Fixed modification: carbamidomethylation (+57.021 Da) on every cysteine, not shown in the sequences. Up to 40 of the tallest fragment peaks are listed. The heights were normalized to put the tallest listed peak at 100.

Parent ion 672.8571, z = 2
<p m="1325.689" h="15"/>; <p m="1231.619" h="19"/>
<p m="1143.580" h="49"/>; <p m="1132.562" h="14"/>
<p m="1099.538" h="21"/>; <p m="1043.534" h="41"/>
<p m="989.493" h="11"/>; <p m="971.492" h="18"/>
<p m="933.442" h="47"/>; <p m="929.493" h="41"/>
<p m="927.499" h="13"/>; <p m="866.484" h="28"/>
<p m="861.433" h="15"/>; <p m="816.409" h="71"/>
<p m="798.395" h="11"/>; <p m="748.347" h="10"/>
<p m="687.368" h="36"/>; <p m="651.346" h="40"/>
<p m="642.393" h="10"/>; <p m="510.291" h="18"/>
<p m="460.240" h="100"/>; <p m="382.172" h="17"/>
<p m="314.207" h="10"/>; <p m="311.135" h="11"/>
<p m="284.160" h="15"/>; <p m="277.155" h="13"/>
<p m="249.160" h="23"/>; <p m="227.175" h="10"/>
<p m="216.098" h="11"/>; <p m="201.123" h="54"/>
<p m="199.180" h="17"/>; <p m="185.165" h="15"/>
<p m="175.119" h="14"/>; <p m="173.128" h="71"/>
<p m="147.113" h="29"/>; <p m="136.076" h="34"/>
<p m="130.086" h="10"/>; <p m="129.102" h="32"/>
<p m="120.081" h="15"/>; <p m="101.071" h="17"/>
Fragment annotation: y1 (147.113), y4 (460.240), y6 (687.368), y7 (816.409), y8 (929.493), y9 (1043.534), y11 (1231.619), b2 (201.123), y1-H2O (129.102), y1-NH3 (130.086), y7-H2O (798.395), b3-H2O (284.160), a2 (173.128), int. TN (216.098)
Possible identities: {"LSTNLENLPSEK": "99%"}
Chemical formula: C57H97N15O22
Error: +4.7 ppm
Bond coverage: 8 of 11
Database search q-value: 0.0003
Precursor neutral mass: 1343.700 Da

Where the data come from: Sample from Nicotiana benthamiana. The sample: material: leaf nuclear fractions and isolated Cajal bodies; extract: fluorescence-activated sorted nuclei and particles, crosslink reversed; method: label-free, Orbitrap Exploris 480, top20 HCD; pooled peak list. Digestion enzyme: trypsin. Fragment m/z values are singly charged equivalents where a charge could be assigned, and as recorded otherwise.